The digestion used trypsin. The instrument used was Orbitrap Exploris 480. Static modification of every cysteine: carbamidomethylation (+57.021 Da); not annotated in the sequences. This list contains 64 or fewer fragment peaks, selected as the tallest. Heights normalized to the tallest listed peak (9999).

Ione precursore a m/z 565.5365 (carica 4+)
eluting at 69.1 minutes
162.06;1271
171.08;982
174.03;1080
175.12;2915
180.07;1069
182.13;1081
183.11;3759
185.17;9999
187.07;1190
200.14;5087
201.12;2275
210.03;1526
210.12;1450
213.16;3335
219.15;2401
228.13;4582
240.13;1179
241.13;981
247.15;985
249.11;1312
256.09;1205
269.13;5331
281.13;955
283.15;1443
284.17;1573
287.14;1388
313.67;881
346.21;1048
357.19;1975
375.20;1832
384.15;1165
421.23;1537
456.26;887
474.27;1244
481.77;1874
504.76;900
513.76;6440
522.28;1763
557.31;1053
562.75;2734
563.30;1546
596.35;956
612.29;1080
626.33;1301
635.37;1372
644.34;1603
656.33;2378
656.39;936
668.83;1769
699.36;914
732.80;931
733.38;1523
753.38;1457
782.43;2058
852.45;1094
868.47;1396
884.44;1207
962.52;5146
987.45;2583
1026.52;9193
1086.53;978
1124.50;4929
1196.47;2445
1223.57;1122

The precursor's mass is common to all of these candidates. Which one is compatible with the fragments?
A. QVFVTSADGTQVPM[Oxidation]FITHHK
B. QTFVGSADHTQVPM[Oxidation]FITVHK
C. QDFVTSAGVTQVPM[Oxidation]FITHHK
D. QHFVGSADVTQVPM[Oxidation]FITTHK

It's A: QVFVTSADGTQVPM[Oxidation]FITHHK.

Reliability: very high
Matched peaks:
200.14: a2
210.12: b2-H2O
228.13: b2
284.17: y2
287.14: int(GTQ)
357.19: b3-H2O
375.20: b3
421.23: y3
456.26: b4-H2O
474.27: b4
481.77: y8-CH4SO++
504.76: y8-H2O++
513.76: y8++
522.28: y4
557.31: b5-H2O
563.30: y9++
635.37: y5
644.34: b6-H2O
733.38: b7
782.43: y6
884.44: y16-H2O++
962.52: y8-CH4SO
1026.52: y8